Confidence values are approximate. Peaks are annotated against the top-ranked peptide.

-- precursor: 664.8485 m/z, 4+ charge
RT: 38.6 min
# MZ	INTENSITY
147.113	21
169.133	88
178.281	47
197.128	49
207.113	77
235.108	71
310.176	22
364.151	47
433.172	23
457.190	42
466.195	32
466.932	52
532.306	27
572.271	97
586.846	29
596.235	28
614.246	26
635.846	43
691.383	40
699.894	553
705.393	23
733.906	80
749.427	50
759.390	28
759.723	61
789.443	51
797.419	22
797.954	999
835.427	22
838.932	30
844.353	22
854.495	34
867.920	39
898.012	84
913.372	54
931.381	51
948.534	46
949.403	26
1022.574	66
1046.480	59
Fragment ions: {"147.113": "y1", "169.133": "internal PV-CO", "197.128": "internal PV", "207.113": "a2", "235.108": "b2", "364.151": "b3", "466.932": "y12(3+)", "532.306": "y14(3+)", "586.846": "y10(2+)", "596.235": "b5-H2O", "614.246": "b5", "691.383": "y12-NH3(2+)", "699.894": "y12(2+)", "749.427": "y13(2+)", "789.443": "y14-NH3(2+)", "797.954": "y14(2+)", "844.353": "b7-H2O", "854.495": "y15(2+)", "898.012": "y16(2+)", "931.381": "b8-H2O", "948.534": "y17(2+)"}
Matches:
#1 YAEYSFTSLPVPESNLRTRNAIK (prob. 99%)
Modifications: none
Molecular formula: C119H186N32O37
Theoretical neutral mass: 2655.3657 Da
Precursor mass error: -0.3 ppm
Bonds covered: 11 of 22
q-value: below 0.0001
Source protein: Telomere-associated protein RIF1 (RIF1, Q5UIP0)
Taxon: Homo sapiens
Order not shown by the fragments: Y1-A2, Y4-S5, P12-E13, S14-I22

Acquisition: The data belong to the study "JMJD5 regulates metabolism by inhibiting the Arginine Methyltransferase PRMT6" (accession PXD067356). Organisms in this study: Homo sapiens and Mus musculus. Experimental condition: genotype: JMJD5 wild type. The digest was prepared with trypsin. The instrument in this experiment was Orbitrap Fusion Lumos; ions were fragmented by HCD.